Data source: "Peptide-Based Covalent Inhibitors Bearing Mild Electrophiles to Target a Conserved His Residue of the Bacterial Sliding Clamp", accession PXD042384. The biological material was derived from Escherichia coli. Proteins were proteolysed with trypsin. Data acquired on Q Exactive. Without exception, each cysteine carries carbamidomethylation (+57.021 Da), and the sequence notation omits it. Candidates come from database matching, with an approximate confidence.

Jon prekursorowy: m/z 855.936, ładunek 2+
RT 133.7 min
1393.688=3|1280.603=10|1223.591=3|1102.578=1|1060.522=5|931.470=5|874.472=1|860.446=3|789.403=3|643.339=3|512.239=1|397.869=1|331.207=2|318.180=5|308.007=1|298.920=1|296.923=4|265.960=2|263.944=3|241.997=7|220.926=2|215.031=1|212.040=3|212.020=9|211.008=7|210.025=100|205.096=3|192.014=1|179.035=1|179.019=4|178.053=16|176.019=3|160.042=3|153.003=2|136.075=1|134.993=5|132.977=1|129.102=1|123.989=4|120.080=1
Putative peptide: FGLLGYEAATLEDVGR (confidence 99%)
Modified residues: none | Matched intensity: 19% | Organism: Escherichia coli | Precursor neutral mass: 1709.857 Da | Residues the ladder does not order: F1-G2, T10-D13, V14-R16
Peak assignments: imm F at 120.080, imm Y at 136.075, b2 at 205.096, b3 at 318.180, y3 at 331.207, y7 at 789.403, y8 at 860.446, y9 at 931.470, y10 at 1060.522, y11 at 1223.591, y12 at 1280.603, y13 at 1393.688